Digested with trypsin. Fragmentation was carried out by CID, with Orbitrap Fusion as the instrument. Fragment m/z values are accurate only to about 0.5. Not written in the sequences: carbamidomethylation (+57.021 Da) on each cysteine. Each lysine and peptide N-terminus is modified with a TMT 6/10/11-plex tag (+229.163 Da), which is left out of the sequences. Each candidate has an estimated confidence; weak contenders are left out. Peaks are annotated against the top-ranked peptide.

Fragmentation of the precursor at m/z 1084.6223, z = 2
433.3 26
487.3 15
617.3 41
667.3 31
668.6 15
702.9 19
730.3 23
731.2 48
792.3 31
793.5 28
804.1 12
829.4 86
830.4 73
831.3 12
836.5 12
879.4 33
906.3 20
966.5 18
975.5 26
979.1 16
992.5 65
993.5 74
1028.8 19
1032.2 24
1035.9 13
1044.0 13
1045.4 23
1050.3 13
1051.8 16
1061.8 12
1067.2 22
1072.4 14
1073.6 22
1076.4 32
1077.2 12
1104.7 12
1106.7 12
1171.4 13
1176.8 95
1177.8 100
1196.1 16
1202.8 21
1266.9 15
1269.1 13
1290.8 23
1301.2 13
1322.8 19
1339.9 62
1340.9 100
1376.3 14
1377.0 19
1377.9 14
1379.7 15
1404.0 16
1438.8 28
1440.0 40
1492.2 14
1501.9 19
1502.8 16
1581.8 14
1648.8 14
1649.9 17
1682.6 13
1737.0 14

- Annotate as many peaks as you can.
  433.3 → y2+
617.3 → b4+
667.3 → y4+
730.3 → b5+
829.4 → b6+
879.4 → y6+
966.5 → y7+
975.5 → b7-NH3+
992.5 → b7+
1072.4 → b8-NH3+
1176.8 → y9+
1339.9 → y10+
1438.8 → y11+
1501.9 → b12+
1502.8 → b12+ 13C
1648.8 → b13+
1649.9 → b13+ 13C

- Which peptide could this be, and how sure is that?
  1. EGSNLVYPLSLVFSGK (99%)

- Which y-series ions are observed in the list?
  y2, y4, y6, y7, y9, y10 and y11.

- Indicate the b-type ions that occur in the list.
  b4, b5, b6, b7, b12 and b13.

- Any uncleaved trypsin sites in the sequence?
  It has none.

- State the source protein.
  Nudix hydrolase domain-containing protein (PAPYR_6204, A0ABQ8UFN4), residues 119 to 134.